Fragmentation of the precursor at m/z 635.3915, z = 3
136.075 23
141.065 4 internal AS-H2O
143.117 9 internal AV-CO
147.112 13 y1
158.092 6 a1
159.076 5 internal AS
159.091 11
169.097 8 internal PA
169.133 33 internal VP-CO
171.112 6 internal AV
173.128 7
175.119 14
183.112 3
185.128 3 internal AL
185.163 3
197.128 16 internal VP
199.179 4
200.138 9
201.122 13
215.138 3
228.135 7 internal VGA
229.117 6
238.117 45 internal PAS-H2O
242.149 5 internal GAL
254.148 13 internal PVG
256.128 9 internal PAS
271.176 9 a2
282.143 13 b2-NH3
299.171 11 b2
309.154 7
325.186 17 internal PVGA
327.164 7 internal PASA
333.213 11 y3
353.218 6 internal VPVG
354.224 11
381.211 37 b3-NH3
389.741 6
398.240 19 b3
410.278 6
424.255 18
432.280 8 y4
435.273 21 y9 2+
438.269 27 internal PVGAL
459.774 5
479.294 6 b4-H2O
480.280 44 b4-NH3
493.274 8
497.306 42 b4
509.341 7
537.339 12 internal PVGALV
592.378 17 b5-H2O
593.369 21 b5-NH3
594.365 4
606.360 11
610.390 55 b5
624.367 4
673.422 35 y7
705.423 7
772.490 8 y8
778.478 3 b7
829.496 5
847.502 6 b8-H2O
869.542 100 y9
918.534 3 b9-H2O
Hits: {"(+57.02)-QLVVIPASAVPVGALVSVK": "uncertain, 60%"}
Neutral mass: 1903.153 Da

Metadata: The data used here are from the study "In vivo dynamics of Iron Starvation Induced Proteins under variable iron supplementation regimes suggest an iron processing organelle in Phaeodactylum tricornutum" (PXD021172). The sample originates from Phaeodactylum tricornutum. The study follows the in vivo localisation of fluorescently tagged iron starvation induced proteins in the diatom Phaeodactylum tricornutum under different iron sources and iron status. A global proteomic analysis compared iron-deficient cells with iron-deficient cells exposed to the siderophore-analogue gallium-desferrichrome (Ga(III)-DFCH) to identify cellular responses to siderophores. The sample: material: cells. Enzyme used for proteolysis: trypsin. Instrument used: Q Exactive Plus.